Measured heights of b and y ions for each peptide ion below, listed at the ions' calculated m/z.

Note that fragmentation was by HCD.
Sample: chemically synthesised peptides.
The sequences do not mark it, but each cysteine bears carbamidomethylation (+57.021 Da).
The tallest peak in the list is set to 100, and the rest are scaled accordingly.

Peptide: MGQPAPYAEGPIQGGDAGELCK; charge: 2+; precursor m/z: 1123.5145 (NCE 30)
147.113  5 <y(1)>
189.069  6 <b(2)>
307.143  36 <y(2)>
317.128  63 <b(3)>
414.181  14 <b(4)>
420.228  24 <y(3)>
485.218  43 <b(5)>
549.270  7 <y(4)>
606.292  25 <y(5)>
651.311  3 <y(13)++>
677.329  43 <y(6)>
745.334  9 <b(7)>
751.351  5 <y(15)++>
792.356  9 <y(7)>
816.371  9 <b(8)>
832.883  2 <y(16)++>
849.377  21 <y(8)>
881.409  100 <y(17)++>
906.399  67 <y(9)>
916.928  3 <y(18)++>
945.413  12 <b(9)>
965.454  51 <y(19)++>
1002.435  2 <b(10)>
1034.457  27 <y(10)>
1147.541  3 <y(11)>
1244.594  37 <y(12)>
1301.615  88 <y(13)>
1430.658  31 <y(14)>
1501.695  27 <y(15)>
1664.758  3 <y(16)>
1761.811  33 <y(17)>
1929.901  2 <y(19)>

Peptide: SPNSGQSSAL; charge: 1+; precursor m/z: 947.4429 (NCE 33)
185.092  57 <b(2)>
290.171  8 <y(3)>
299.135  64 <b(3)>
386.167  78 <b(4)>
443.188  54 <b(5)>
505.262  18 <y(5)>
571.247  100 <b(6)>
649.315  12 <y(7)>
658.279  41 <b(7)>
745.311  25 <b(8)>
816.348  20 <b(9)>
860.411  25 <y(9)>

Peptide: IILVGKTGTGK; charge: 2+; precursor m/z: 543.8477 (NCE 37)
147.113  8 <y(1)>
204.134  6 <y(2)>
227.175  100 <b(2)>
296.177  1 <y(6)++>
305.182  6 <y(3)>
324.687  4 <y(7)++>
340.259  20 <b(3)>
362.203  18 <y(4)>
374.222  11 <y(8)++>
430.764  18 <y(9)++>
463.251  38 <y(5)>
591.346  9 <y(6)>
648.367  92 <y(7)>
747.436  71 <y(8)>
860.520  79 <y(9)>

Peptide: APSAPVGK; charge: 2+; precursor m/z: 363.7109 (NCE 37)
147.113  12 <y(1)>
169.097  25 <b(2)>
200.631  5 <y(4)++>
204.134  86 <y(2)>
256.129  35 <b(3)>
303.203  19 <y(3)>
327.166  2 <b(4)>
328.192  10 <y(7)++>
400.255  100 <y(4)>
471.293  15 <y(5)>
558.325  43 <y(6)>
655.377  4 <y(7)>